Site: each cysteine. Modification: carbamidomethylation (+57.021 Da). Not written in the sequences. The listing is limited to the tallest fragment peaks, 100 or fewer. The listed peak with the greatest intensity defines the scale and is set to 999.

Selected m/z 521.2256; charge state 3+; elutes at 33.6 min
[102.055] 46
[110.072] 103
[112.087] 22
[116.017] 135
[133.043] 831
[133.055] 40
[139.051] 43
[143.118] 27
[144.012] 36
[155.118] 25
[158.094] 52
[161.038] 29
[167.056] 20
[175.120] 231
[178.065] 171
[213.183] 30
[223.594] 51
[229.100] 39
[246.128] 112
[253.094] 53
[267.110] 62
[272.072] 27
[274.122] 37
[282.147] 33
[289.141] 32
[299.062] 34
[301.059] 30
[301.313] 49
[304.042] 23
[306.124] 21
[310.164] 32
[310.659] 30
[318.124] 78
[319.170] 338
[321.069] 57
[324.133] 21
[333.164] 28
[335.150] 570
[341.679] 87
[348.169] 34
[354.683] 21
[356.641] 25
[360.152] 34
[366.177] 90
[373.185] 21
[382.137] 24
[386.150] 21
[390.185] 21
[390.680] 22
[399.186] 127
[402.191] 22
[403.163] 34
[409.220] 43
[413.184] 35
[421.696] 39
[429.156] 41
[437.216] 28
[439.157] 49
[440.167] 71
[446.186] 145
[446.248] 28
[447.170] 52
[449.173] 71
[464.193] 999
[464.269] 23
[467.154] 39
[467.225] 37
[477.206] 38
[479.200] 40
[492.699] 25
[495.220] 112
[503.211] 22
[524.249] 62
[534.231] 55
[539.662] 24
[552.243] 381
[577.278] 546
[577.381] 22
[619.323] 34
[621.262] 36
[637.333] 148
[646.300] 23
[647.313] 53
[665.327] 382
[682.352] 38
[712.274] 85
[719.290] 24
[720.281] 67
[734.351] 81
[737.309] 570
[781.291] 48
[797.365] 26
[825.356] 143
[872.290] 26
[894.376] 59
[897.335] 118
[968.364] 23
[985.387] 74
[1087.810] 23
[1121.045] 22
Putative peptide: LDHEGICCIECR - 99%
Modifications: only the fixed ones
Formula: C61H100N20O22S3
Precursor error: +4.3 ppm
Matched intensity: 74%
Protein's organism: Homo sapiens
Measured neutral mass: 1560.655 Da
Order not shown by the fragments: L1-H3
Assigned peaks: imm. E = 102.055, imm. H = 110.072, imm. R-NH3 = 112.087, imm. C(cam) = 133.043, y1-NH3 = 158.094, y1 = 175.120, y3-H2O^2 = 223.594, int(IC-CO) = 246.128, int(DH) = 253.094, int(HE) = 267.110, int(IC) = 274.122, y4^2 = 289.141, y2-NH3 = 318.124, int(CC) = 321.069, int(HEG) = 324.133, b6^2 = 333.164, y2 = 335.150, b3-H2O = 348.169, y5-H2O^2 = 360.152, b3 = 366.177, int(DHE) = 382.137, int(CIE) = 403.163, b7^2 = 413.184, int(HEGI) = 437.216, int(DHEG) = 439.157, y6-H2O^2 = 440.167, y3-H2O = 446.186, y3-NH3 = 447.170, y6^2 = 449.173, y3 = 464.193, a4 = 467.225, b4-H2O = 477.206, b4 = 495.220, a5 = 524.249, y8^2 = 534.231, b5 = 552.243, y4 = 577.278, a6 = 637.333, b6-H2O = 647.313, b6 = 665.327, y5-H2O = 719.290, y5-NH3 = 720.281, y5 = 737.309, a7 = 797.365, b7 = 825.356, y6 = 897.335, b8 = 985.387

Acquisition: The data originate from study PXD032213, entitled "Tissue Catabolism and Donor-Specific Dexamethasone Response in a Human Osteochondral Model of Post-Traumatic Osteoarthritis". organism=Homo sapiens. Sample conditions: material: articular cartilage; clinical group: normal (Collins grade 0-1); treatment: no treatment; time: 21 days culture; medium: low-glucose phenol red-free DMEM. Digestion of the proteins employed trypsin. Recorded with HCD fragmentation (instrument: Q Exactive HF-X).